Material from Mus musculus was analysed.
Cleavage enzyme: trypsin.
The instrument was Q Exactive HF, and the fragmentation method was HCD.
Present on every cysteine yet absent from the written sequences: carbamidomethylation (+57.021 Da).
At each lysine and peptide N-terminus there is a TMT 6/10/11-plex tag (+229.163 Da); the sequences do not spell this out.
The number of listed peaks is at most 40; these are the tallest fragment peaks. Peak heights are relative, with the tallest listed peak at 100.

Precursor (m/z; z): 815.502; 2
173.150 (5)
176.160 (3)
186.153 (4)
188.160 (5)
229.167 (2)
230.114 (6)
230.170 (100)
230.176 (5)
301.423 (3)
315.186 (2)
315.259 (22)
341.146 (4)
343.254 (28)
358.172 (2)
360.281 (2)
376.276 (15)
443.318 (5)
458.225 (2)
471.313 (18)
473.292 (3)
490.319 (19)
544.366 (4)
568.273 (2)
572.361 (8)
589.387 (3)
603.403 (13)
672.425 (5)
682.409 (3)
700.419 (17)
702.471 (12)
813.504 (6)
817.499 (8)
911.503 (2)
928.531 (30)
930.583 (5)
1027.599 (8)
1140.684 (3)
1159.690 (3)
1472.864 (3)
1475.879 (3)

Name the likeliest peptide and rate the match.
IQTQIDVINK
Assignment confidence: confident, 99%

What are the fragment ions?
376.28: y1, 490.32: y2, 603.40: y3, 702.47: y4, 817.50: y5, 930.58: y6, 1159.69: y8, 343.25: b1, 471.31: b2, 572.36: b3, 700.42: b4, 813.50: b5, 928.53: b6, 1027.60: b7, 1140.68: b8, 473.29: y2-NH3, 682.41: b4-H2O, 911.50: b6-NH3, 315.26: a1, 443.32: a2, 544.37: a3, 672.43: a4, 230.11: int. QT, 358.17: int. QTQ, 458.23: int. TQID, 230.17: whole tag

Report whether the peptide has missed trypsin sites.
No, none.

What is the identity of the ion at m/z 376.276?
The peak at m/z 376.276 is y1: the last residue (K), charge 1+.

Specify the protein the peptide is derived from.
Calcium-transporting ATPase (Atp2b4, E9Q828), residues 1101 to 1110.